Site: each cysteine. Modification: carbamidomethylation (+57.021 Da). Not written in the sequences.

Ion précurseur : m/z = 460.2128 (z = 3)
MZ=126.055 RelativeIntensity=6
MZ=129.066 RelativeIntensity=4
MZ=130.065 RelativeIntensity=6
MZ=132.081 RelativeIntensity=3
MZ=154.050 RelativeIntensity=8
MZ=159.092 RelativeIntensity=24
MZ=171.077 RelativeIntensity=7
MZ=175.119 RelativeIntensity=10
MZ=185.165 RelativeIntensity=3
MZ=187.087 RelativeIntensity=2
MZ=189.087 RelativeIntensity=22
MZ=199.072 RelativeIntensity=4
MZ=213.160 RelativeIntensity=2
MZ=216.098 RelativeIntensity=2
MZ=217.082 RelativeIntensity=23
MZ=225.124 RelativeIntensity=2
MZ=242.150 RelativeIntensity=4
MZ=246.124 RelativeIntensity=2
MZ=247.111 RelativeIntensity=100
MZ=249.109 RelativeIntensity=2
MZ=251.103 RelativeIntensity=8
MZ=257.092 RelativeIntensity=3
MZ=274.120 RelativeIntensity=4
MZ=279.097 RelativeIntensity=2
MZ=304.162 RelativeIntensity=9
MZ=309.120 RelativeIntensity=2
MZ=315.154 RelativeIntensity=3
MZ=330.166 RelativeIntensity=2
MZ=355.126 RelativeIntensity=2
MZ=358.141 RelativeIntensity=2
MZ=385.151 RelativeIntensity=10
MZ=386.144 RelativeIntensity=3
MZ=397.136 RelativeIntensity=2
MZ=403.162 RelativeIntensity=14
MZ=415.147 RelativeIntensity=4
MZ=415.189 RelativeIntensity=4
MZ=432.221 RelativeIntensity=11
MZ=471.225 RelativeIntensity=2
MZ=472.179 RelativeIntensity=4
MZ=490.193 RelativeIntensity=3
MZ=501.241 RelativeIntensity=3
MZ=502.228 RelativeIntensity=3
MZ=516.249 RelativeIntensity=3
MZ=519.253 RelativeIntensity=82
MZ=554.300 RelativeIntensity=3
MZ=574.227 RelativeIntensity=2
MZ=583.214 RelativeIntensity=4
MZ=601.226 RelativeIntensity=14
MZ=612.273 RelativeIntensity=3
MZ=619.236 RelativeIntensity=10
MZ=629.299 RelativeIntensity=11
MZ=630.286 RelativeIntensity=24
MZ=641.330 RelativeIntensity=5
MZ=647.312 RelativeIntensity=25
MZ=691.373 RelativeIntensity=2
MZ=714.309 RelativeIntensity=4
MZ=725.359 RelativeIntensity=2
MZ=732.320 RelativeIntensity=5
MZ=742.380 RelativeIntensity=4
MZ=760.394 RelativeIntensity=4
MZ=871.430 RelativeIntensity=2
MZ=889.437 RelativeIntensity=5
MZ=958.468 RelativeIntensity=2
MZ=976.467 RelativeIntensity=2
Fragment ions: y4 (519.25) | y5 (647.31) | y5-NH3 (630.29) | imm(W) (159.09) | b2 (217.08) | a2 (189.09) | b5-H2O (601.23) | b3 (403.16) | y3 (432.22) | y5-H2O (629.30) | y1 (175.12) | b5 (619.24) | b3-H2O (385.15) | y2 (304.16) | y7 (889.44) | b6 (732.32) | b2-H2O (199.07) | b6-H2O (714.31) | internal WS (274.12) | b4-H2O (472.18) | y6 (760.39) | internal LQ (242.15) | y3-NH3 (415.19) | y6-H2O (742.38) | b4 (490.19) | internal WSEL (516.25) | y4-H2O (501.24) | y5-H2O++ (315.15) | y4-NH3 (502.23) | y7-H2O (871.43) | y8-H2O (958.47) | y8 (976.47) | internal QS (216.10) | internal SEL (330.17) | internal WS-CO (246.12)
Assignment: SEWSELQSQER
How sure: secure, 99%
Other possibilities: none in contention
Modified residues: none; Elemental formula: C57H87N17O23; Calculated monoisotopic mass: 1377.6161 Da; Precursor error: +0.4 ppm; Intensity explained: 65%; Bonds covered: 9 of 10; Protein match: Tyrosine-protein phosphatase non-receptor type 12 (PTPN12, Q05209); Organism: Homo sapiens; Order taken from the database: S1-E2

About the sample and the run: Biological source: Homo sapiens. Protease: trypsin. Fragmentation by HCD.